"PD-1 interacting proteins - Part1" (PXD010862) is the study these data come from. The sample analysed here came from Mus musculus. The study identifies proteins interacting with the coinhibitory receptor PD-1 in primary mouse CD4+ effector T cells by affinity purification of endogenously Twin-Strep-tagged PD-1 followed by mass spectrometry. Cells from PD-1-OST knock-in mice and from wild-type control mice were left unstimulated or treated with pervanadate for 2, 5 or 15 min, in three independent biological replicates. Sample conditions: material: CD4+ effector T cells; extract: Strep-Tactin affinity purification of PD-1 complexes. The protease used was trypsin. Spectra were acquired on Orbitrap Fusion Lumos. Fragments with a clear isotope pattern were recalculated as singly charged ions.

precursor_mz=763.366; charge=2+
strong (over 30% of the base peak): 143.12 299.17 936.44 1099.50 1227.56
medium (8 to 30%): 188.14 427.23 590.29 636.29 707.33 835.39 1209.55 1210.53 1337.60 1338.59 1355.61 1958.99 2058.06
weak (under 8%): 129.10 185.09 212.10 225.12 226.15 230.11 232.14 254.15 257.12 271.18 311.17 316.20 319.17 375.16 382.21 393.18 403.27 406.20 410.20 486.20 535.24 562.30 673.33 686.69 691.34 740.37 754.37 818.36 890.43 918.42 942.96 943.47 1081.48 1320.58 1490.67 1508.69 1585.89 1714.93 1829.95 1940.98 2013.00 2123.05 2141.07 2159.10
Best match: (cam)-LQQYTQATESSGR
Match probability: 0.80
Alternative assignments: anything else (prob. 0.20)
Interpreted peaks:
232.14: y2
319.17: y3
406.20: y4
535.24: y5
636.29: y6
707.33: y7
835.39: y8
936.44: y9
1099.50: y10
1227.56: y11
1355.61: y12
299.17: b2
427.23: b3
590.29: b4
691.34: b5
890.43: b7
818.36: y8-NH3
918.42: y9-H2O
1209.55: y11-H2O
1210.53: y11-NH3
1337.60: y12-H2O
1338.59: y12-NH3
410.20: b3-NH3
673.33: b5-H2O
143.12: a1
271.18: a2
562.30: a4
754.37: prec-H2O^2
212.10: int. TQ-H2O
230.11: int. TQ
257.12: int. QQ
375.16: int. QYT-H2O
393.18: int. QYT